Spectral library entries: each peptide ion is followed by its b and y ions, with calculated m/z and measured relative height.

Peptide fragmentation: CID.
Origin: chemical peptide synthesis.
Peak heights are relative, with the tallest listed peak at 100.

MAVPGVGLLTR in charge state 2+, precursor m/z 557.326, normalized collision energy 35
175.12	6	y1
203.08	14	b2
276.17	5	y2
280.18	1	y5²⁺
302.15	29	b3
358.23	1	y7²⁺
389.25	2	y3
399.21	1	b4
406.75	65	y8²⁺
456.23	22	b5
456.29	22	y9²⁺
491.81	1	y10²⁺
502.33	1	y4
559.36	1	y5
612.32	1	b7
658.42	2	y6
715.45	3	y7
725.40	1	b8
812.50	100	y8
838.49	6	b9
911.57	4	y9
939.53	2	b10
982.60	1	y10

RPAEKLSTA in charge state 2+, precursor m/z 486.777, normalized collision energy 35
191.10	24	y2
254.16	24	b2
260.16	20	y5²⁺
278.13	19	y3
291.67	3	b5²⁺
325.20	8	b3
348.21	13	b6²⁺
360.20	3	y7²⁺
391.73	37	b7²⁺
408.73	13	y8²⁺
442.25	74	b8²⁺
454.24	60	b4
519.31	15	y5
582.34	51	b5
648.36	1	y6
695.42	100	b6
719.39	9	y7
782.45	35	b7
816.45	35	y8
883.50	1	b8

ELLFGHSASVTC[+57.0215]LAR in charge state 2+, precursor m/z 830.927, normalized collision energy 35
243.13	8	b2
246.16	5	y2
356.22	14	b3
359.24	8	y3
428.22	4	b8²⁺
439.23	4	y8²⁺
503.29	10	b4
519.27	23	y4
521.27	9	b10²⁺
551.28	32	y10²⁺
560.31	10	b5
620.32	38	y5
653.32	100	y12²⁺
697.37	51	b6
708.35	8	b13²⁺
719.39	22	y6
766.41	53	y14²⁺
784.40	31	b7
806.42	53	y7
855.44	4	b8
877.46	58	y8
942.47	8	b9
964.49	96	y9
1041.54	11	b10
1101.55	35	y10
1142.58	8	b11
1158.57	40	y11
1302.61	3	b12
1305.64	15	y12
1415.70	3	b13
1418.72	3	y13
1486.74	2	b14

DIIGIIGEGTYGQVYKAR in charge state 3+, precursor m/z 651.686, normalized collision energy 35
229.12	11	b2
246.16	1	y2
269.16	1	y4²⁺
318.70	1	y5²⁺
342.20	8	b3
374.25	1	y3
382.72	1	y6²⁺
399.22	14	b4
411.24	1	y7²⁺
492.77	1	y8²⁺
512.31	25	b5
537.31	1	y4
543.29	4	y9²⁺
571.80	16	y10²⁺
625.39	22	b6
636.38	22	y5
664.83	71	y12²⁺
682.41	5	b7
721.38	86	y13²⁺
764.44	1	y6
777.92	13	y14²⁺
806.43	100	y15²⁺
811.46	3	b8
821.46	1	y7
854.45	2	b16²⁺
862.97	97	y16²⁺
868.48	1	b9
889.97	1	b17²⁺
919.51	1	y17²⁺
969.53	1	b10
984.53	1	y8
1085.57	1	y9
1132.59	1	b11
1142.60	1	y10
1189.61	1	b12
1317.67	1	b13
1328.66	1	y12
1416.74	1	b14
1579.80	1	b15

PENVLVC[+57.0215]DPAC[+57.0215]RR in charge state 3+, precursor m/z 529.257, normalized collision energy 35
166.11	1	y2²⁺
175.12	2	y1
227.10	9	b2
246.13	1	y3²⁺
281.65	1	y4²⁺
330.17	88	y5²⁺
331.22	4	y2
341.15	8	b3
387.69	1	y6²⁺
440.21	7	b4
467.70	5	y7²⁺
491.25	1	y3
517.24	20	y8²⁺
553.30	3	b5
562.29	1	y4
573.78	25	y9²⁺
623.31	18	y10²⁺
652.37	3	b6
659.34	10	y5
680.33	100	y11²⁺
706.33	1	b12²⁺
744.86	32	y12²⁺
774.37	1	y6
812.40	1	b7
927.42	14	b8
934.40	1	y7
1033.47	1	y8
1095.51	1	b10

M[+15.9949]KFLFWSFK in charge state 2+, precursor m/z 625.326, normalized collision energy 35
276.14	21	b2
284.15	1	y4²⁺
294.18	6	y2
342.18	3	b5²⁺
381.21	15	y3
414.23	1	y6²⁺
423.21	24	b3
435.22	1	b6²⁺
478.74	1	b7²⁺
487.76	1	y7²⁺
536.29	15	b4
551.81	4	y8²⁺
552.27	2	b8²⁺
567.29	24	y4
683.36	10	b5
714.36	36	y5
827.45	63	y6
869.44	11	b6
956.47	7	b7
974.51	100	y7
1102.61	4	y8
1103.54	12	b8

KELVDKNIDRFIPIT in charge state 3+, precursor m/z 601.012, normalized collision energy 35
186.12	1	b3²⁺
233.15	1	y2
258.14	1	b2
293.17	1	b5²⁺
330.20	14	y3
357.21	1	b6²⁺
371.23	2	b3
414.23	1	b7²⁺
431.25	1	y7²⁺
443.29	2	y4
470.30	5	b4
470.78	5	b8²⁺
528.29	5	b9²⁺
544.81	4	y9²⁺
585.32	6	b5
590.35	4	y5
606.34	1	b10²⁺
608.86	1	y10²⁺
666.37	1	y11²⁺
713.42	3	b6
736.42	100	b12²⁺
746.46	2	y6
772.45	5	y13²⁺
784.94	16	b13²⁺
827.46	8	b7
836.97	18	y14²⁺
841.49	79	b14²⁺
861.48	2	y7
940.55	1	b8
974.57	2	y8
1055.57	1	b9
1088.61	1	y9
1216.70	1	y10
1471.83	1	b12

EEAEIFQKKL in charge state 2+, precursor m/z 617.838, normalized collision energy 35
259.09	14	b2
260.20	31	y2
330.13	11	b3
332.21	1	y5²⁺
388.29	39	y3
388.76	39	y6²⁺
453.28	9	y7²⁺
459.17	28	b4
488.24	41	b8²⁺
488.79	100	y8²⁺
516.35	27	y4
552.29	97	b9²⁺
553.32	33	y9²⁺
572.26	21	b5
663.42	87	y5
719.32	10	b6
776.50	59	y6
847.38	14	b7
905.55	25	y7
975.48	14	b8
976.58	33	y8
1103.57	6	b9
1105.63	2	y9